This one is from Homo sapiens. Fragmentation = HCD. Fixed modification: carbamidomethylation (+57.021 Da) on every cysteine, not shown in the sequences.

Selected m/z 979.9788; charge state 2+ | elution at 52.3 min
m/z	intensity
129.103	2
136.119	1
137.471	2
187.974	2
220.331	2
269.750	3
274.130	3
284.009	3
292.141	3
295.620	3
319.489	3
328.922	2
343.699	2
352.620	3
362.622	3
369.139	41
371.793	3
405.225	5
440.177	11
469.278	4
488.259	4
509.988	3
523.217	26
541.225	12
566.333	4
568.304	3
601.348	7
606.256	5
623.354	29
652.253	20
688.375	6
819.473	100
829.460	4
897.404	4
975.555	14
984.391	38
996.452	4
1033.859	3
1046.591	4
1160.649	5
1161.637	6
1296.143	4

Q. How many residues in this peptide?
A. Number of residues: 19.

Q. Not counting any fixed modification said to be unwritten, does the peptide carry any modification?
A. Modified: yes (cyclisation to pyroglutamate on the N-terminus).

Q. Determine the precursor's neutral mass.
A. Computed: 1957.943 Da. Method: (m/z − 1.00728) × 2.

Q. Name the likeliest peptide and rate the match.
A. [-17.0265]-QEQATEENAGVPVGPHLSL (99%)

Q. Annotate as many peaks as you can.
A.
y4	469.278
y5	566.333
y6	623.354
y8	819.473
y10	975.555
y11	1046.591
y12	1160.649
b3	369.139
b4	440.177
b5	541.225
b9	984.391
b5-H2O	523.217
b6-H2O	652.253
int GPH	292.141
int GPHL	405.225
int PVGPH	488.259
int PVGPHL	601.348

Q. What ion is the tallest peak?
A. That's y8 at m/z 819.473, in other words the last 8 residues (PVGPHLSL), charge 1+.